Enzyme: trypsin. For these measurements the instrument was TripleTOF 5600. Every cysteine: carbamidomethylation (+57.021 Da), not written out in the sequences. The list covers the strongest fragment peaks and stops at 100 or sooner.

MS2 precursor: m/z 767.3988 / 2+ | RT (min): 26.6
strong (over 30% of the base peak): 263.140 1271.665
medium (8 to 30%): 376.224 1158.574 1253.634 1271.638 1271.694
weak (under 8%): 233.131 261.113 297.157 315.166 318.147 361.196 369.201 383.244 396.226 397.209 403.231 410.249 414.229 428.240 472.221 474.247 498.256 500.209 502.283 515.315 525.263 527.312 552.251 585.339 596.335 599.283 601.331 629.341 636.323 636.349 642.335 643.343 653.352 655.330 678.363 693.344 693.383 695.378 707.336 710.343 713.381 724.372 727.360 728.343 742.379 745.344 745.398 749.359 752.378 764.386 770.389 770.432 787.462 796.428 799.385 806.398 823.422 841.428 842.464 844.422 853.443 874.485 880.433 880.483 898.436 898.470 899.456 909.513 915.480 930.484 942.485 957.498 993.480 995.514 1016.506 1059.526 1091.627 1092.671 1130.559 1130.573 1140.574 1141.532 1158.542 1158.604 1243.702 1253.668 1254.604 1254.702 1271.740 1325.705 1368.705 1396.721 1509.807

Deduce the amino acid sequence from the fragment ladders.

In neutral form, the 2+ precursor at m/z 767.3988 has a mass of 1532.783 Da.

y series read C-terminus first; origin at water plus a proton (19.018):
y2 263.140: +244.122 = a gap, perhaps F + P, or L/I + M
y3 376.224: +113.084 = L/I
y5 636.349: +260.125 = a gap, perhaps L/I + M(+15.99), or P + Y
Mass difference, last y ion to MH+: 897.44 = a stretch of undetermined residues

From the N-terminus, the b series, with one proton (1.007) as its origin:
b? 315.166: +314.159 = a gap, perhaps K + W
b? 414.229: +99.063 = V
b? 527.312: +113.083 = L/I
b? 642.335: +115.023 = D
b? 770.389: +128.054 = Q
b? 841.428: +71.039 = A
b? 995.514: +154.086 = a gap, perhaps G + P
b? 1158.574: +163.060 = Y
b? 1271.665: +113.091 = L/I
b? 1368.705: +97.040 = P
What is left from the last b ion to MH+ less water: 147.07 = F

Across the two ladders, b 841.428 to the complement of y 636.349: 57.02 = G
Across the two ladders, b 995.514 to the complement of y 636.349: 97.07 = P

So far the sequence reads {314.159}VLDQAGPYLPF, with masses in place of the unread parts. Each L may be isoleucine.

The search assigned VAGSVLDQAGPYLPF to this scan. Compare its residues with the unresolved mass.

The gap of 314.159 is VAGS, calculated 314.159.
Peptide mass: 1532.787 Da (calculated).

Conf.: 99%
Identified fragments: 263.140: y2, 376.224: y3, 636.349: y5, 693.344: y6, 764.386: y7, 315.166: b4, 414.229: b5, 527.312: b6, 642.335: b7, 770.389: b8, 841.428: b9, 898.470: b10, 995.514: b11, 1158.574: b12, 1271.665: b13, 1368.705: b14, 297.157: b4-H2O, 396.226: b5-H2O, 752.378: b8-H2O, 823.422: b9-H2O, 880.433: b10-H2O, 1140.574: b12-H2O, 1141.532: b12-NH3, 1253.668: b13-H2O, 1254.604: b13-NH3, 1130.573: a12, 318.147: internal GPY